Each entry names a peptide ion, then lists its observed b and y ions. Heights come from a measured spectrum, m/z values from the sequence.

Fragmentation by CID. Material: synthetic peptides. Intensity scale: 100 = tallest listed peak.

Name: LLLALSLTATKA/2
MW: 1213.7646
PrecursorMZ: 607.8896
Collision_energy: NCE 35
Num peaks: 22
218.150 1 y2
227.175 8 b2
319.198 1 y3
340.259 9 b3
390.235 7 y4
402.745 2 y8++
411.297 5 b4
491.282 4 y5
494.806 5 y10++
524.381 13 b5
551.348 4 y11++
563.366 100 b11++
611.413 1 b6
691.398 5 y7
724.497 3 b7
804.483 4 y8
825.544 6 b8
875.520 9 y9
896.582 2 b9
988.604 13 y10
997.629 8 b10
1125.724 2 b11

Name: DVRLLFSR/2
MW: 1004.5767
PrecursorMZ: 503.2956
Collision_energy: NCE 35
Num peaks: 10
175.119 1 y1
371.204 2 b3
396.248 3 y6++
409.219 1 y3
445.782 100 y7++
522.303 2 y4
597.372 1 b5
635.388 7 y5
744.440 1 b6
831.472 2 b7

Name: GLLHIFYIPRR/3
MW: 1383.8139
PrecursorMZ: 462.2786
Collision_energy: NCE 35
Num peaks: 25
171.113 6 b2
175.119 9 y1
211.132 9 b4++
214.640 5 y3++
271.182 2 y4++
284.197 3 b3
331.220 2 y2
341.208 1 b6++
352.714 2 y5++
421.256 11 b4
422.739 4 b7++
426.248 39 y6++
428.273 13 y3
479.281 1 b8++
482.790 73 y7++
534.340 8 b5
541.357 1 y4
551.319 67 y8++
605.858 23 b10++
607.861 100 y9++
664.404 4 y10++
681.408 4 b6
704.420 1 y5
844.472 6 b7
851.489 1 y6

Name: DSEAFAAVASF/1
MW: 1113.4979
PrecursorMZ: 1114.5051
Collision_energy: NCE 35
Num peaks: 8
565.298 1 y6
621.251 5 b6
692.289 27 b7
712.366 4 y7
791.357 64 b8
862.394 85 b9
949.426 100 b10
999.478 1 y10

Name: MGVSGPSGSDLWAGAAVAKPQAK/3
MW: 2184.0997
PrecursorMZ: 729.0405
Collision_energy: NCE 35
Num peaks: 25
288.138 5 b3
375.170 3 b4
432.191 4 b5
443.261 4 y4
571.356 3 y5
599.341 2 y12++
616.276 2 b7
642.393 6 y6
655.883 2 y13++
673.297 1 b8
713.396 2 y14++
741.462 3 y7
756.912 5 y15++
785.423 15 y16++
812.499 3 y8
828.939 11 y17++
877.465 85 y18++
905.976 64 y19++
940.557 8 y10
949.492 100 y20++
984.486 4 b21++
988.440 1 b11
999.026 1 y21++
1011.595 2 y11
1027.537 10 y22++

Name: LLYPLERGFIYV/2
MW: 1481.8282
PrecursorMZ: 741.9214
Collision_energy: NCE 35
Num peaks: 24
227.175 5 b2
281.150 25 y2
390.239 12 b3
394.234 4 y3
498.779 6 y8++
541.302 2 y4
545.308 8 b9++
547.306 20 y9++
598.324 3 y5
600.376 2 b5
601.850 16 b10++
628.837 100 y10++
683.382 49 b11++
685.379 2 y11++
729.418 5 b6
754.425 5 y6
883.467 3 y7
885.519 4 b7
942.541 2 b8
996.551 2 y8
1089.609 15 b9
1093.604 67 y9
1202.693 53 b10
1256.667 12 y10

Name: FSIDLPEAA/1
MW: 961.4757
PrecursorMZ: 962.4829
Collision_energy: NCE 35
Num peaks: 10
387.187 100 y4
463.219 4 b4
500.271 10 y5
576.303 17 b5
615.298 9 y6
673.356 14 b6
728.383 14 y7
802.398 17 b7
815.415 7 y8
873.435 60 b8